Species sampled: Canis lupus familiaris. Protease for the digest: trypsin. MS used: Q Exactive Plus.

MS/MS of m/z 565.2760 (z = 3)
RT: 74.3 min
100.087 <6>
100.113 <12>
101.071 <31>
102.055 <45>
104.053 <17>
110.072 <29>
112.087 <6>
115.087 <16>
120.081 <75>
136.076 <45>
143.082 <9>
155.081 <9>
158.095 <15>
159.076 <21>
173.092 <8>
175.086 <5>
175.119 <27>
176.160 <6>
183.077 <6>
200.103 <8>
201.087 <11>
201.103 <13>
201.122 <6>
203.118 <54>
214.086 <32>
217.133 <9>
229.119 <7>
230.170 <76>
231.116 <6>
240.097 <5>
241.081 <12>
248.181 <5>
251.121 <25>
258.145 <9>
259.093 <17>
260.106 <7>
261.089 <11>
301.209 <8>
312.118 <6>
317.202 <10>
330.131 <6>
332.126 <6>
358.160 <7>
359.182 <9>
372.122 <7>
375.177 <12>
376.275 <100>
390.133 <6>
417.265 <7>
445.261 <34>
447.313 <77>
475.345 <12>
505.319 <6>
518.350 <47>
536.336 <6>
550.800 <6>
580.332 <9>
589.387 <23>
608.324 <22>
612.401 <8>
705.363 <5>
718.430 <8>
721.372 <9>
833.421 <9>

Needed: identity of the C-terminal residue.
Residue: lysine (K).

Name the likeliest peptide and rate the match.
SAVEEMEAEEAAAK(tmt)
Match probability: 0.99

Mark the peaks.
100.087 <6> ?
100.113 <12> ?
101.071 <31> ?
102.055 <45> imm E
104.053 <17> imm M
110.072 <29> ?
112.087 <6> ?
115.087 <16> ?
120.081 <75> ?
136.076 <45> ?
143.082 <9> ?
155.081 <9> ?
158.095 <15> ?
159.076 <21> b2+
173.092 <8> ?
175.086 <5> ?
175.119 <27> ?
176.160 <6> ?
183.077 <6> ?
200.103 <8> ?
201.087 <11> ?
201.103 <13> ?
201.122 <6> ?
203.118 <54> ?
214.086 <32> ?
217.133 <9> ?
229.119 <7> ?
230.170 <76> cleaved tag
231.116 <6> ?
240.097 <5> ?
241.081 <12> ?
248.181 <5> ?
251.121 <25> ?
258.145 <9> b3+
259.093 <17> ?
260.106 <7> ?
261.089 <11> ?
301.209 <8> ?
312.118 <6> int(EAE-H2O)
317.202 <10> ?
330.131 <6> int(EAE)
332.126 <6> int(MEA)
358.160 <7> int(VEE)
359.182 <9> ?
372.122 <7> int(EEM-H2O)
375.177 <12> ?
376.275 <100> y1+
390.133 <6> int(EEM)
417.265 <7> ?
445.261 <34> ?
447.313 <77> y2+
475.345 <12> ?
505.319 <6> ?
518.350 <47> y3+
536.336 <6> ?
550.800 <6> ?
580.332 <9> ?
589.387 <23> y4+
608.324 <22> ?
612.401 <8> ?
705.363 <5> ?
718.430 <8> y5+
721.372 <9> ?
833.421 <9> ?